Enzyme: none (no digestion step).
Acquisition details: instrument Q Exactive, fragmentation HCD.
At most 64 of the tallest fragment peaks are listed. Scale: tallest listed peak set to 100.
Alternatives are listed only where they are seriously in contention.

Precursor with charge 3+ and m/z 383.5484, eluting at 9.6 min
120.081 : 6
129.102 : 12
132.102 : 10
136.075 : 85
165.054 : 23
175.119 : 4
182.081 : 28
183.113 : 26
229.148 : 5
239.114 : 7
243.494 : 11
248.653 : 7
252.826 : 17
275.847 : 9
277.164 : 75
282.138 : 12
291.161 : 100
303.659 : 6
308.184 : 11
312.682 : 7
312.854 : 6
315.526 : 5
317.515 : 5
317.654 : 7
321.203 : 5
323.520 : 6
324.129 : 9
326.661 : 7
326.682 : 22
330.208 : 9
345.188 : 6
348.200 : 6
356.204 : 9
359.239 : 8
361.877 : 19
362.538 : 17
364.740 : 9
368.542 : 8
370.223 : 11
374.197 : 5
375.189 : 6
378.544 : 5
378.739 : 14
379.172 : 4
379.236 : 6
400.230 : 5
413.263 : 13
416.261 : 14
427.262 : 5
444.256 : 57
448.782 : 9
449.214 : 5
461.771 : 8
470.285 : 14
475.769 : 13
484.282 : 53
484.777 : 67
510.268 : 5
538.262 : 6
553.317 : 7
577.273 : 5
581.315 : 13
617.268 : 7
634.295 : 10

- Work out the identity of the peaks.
    182.081 y1 +Y
  345.188 y6²⁺
  330.208 b5²⁺
  378.739 b6²⁺ +P
  427.262 b7²⁺ +P
  484.282 b8²⁺ +N
  321.203 b5-H2O²⁺
  370.223 b6-NH3²⁺
  475.769 b8-NH3²⁺
  120.081 immonium F
  136.075 immonium Y

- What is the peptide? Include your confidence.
  RFRKAPPNY (confidence 99%)